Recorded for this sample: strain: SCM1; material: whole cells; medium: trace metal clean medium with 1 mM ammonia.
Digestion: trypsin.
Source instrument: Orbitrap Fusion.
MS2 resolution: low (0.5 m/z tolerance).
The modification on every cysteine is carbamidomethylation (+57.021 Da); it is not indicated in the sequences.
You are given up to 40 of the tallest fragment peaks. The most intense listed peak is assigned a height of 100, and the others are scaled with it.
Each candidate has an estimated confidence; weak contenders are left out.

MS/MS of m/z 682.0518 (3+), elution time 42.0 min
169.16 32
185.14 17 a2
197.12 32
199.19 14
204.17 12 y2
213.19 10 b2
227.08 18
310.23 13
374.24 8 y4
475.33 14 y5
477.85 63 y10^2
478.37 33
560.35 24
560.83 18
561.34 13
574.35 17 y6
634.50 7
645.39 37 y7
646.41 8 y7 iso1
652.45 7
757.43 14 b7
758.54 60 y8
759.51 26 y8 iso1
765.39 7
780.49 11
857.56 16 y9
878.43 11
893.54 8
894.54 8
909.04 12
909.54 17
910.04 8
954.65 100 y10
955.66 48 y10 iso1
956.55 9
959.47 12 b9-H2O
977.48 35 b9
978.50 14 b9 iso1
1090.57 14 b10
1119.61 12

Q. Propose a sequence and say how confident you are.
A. LVSEAEQYGIPVLAVTAVGK
Assignment confidence: 0.99
Alternatives: none found